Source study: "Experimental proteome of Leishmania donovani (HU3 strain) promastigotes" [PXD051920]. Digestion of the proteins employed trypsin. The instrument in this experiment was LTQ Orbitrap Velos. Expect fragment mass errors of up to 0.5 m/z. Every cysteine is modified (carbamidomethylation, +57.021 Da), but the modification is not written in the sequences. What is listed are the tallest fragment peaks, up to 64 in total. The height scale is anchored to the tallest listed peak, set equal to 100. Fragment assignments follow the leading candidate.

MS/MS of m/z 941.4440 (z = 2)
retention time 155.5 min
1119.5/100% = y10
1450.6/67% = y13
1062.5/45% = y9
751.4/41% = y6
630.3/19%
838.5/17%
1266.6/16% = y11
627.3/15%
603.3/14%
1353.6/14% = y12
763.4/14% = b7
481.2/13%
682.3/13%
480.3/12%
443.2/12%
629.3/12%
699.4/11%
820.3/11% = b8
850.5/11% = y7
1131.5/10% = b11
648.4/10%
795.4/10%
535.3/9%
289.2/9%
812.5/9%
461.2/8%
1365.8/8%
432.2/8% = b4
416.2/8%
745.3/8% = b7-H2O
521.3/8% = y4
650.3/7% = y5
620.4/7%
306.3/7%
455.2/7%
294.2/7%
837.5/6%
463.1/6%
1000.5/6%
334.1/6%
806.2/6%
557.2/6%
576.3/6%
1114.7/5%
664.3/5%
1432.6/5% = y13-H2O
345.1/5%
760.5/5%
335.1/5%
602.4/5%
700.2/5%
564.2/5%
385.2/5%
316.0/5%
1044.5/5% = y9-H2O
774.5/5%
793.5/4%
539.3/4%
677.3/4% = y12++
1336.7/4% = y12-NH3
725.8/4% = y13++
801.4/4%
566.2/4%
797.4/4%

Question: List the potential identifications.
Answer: GVDCPSFGPDVTENFLK, probability 99%

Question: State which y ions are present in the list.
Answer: y4, y5, y6, y7, y9, y10, y11, y12 and y13.

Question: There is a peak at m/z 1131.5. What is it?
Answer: The annotation at m/z 1131.5 is b11, which stands for the first 11 residues (GVDCPSFGPDV), charge 1+.

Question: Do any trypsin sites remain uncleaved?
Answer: It has none.

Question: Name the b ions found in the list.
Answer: b4, b7, b8 and b11.